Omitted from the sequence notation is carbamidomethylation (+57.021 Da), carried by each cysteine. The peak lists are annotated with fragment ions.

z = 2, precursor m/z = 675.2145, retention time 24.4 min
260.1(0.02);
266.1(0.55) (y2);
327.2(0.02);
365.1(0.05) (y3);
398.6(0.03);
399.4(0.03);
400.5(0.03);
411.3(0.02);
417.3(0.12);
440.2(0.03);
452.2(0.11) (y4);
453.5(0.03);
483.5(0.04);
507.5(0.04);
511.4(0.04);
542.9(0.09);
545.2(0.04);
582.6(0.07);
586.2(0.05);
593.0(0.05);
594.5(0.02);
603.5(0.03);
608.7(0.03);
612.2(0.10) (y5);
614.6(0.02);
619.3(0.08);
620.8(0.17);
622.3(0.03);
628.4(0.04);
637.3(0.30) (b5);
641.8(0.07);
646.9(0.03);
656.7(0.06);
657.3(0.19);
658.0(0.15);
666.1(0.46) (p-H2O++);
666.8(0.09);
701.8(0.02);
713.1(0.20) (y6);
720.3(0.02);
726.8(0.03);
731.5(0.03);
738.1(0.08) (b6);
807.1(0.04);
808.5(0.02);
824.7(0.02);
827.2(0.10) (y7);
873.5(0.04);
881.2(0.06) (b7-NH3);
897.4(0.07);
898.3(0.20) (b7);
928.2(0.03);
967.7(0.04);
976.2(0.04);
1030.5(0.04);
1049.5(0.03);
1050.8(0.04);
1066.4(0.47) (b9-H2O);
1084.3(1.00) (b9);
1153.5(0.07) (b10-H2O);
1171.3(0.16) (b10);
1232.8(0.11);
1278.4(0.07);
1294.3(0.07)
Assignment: CDCSNTCSVSC
Match confidence: 0.99
PTMs: only the fixed ones
Monoisotopic mass: 1348.4152 Da
Error: -0.6 ppm
Explained intensity: 61%
Backbone bonds with an ion: 7 of 10
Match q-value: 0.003
Protein: Spider silk-constituting element SpiCE-NMa2A1 (SpiCE-NMa2A1, A0A8X6UPN3)
Residues: 63-73
Protein's organism: Nephila pilipes
Precursor neutral mass: 1348.414 Da

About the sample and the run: The sample is from Nephila pilipes. Proteolysis: trypsin. Source instrument: LTQ Orbitrap. Fragment tolerance: 0.5 m/z.